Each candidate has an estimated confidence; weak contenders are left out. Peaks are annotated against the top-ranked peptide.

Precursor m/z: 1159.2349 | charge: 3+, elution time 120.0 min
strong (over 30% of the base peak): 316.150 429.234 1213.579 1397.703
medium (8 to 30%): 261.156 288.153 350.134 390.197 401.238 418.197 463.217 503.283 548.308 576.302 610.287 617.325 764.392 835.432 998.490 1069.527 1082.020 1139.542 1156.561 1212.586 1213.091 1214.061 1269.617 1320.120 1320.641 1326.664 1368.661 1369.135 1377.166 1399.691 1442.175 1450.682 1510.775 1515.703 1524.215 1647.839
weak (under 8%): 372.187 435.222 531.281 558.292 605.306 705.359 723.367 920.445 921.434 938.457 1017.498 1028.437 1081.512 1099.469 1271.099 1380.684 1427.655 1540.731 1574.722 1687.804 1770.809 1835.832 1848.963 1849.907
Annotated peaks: {"261.156": "y3 +GGK", "390.197": "y4 +E", "503.283": "y5 +I", "617.325": "y6 +N", "764.392": "y7 +F", "835.432": "y8 +A", "998.490": "y9 +Y", "1069.527": "y10 +A", "1156.561": "y11 +S", "1213.579": "y12 +G", "1326.664": "y13 +I", "1397.703": "y14 +A", "1510.775": "y15 +L", "1647.839": "y16 +H", "1017.498": "y20 2+", "1082.020": "y21 2+ +E", "1139.542": "y22 2+ +D", "1213.091": "y23 2+ +F", "1269.617": "y24 2+ +L", "1320.120": "y25 2+ +T", "1377.166": "y26 2+ +N", "1450.682": "y27 2+ +F", "1524.215": "y28 2+ +F", "316.150": "b3 +SDI", "429.234": "b4 +L", "576.302": "b5 +F", "723.367": "b6 +F", "938.457": "b8 +NT", "372.187": "y4-H2O", "1380.684": "y14-NH3", "1368.661": "y26-NH3 2+", "1442.175": "y27-NH3 2+", "1515.703": "y28-NH3 2+", "558.292": "b5-H2O", "705.359": "b6-H2O", "920.445": "b8-H2O", "921.434": "b8-NH3", "288.153": "a3", "401.238": "a4", "548.308": "a5"}
Top hit: SDILFFNTLFDENASNHLAIGSAYAFNIEGGK
How sure: confident, 99%
Modified residues: none; Molecular formula: C158H231N39O50; Measured neutral mass: 3474.683 Da; Order not shown by the fragments: S1-I3, N13-N16, G30-K32

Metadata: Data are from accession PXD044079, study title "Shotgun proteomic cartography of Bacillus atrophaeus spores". The sample material stems from Bacillus atrophaeus ATCC 9372. Sample details: strain: ATCC 9372; material: spores; extract: SDS-PAGE single band, trypsin digest. Enzymatic digestion was performed using trypsin. Mass spectrometer used: Q Exactive HF.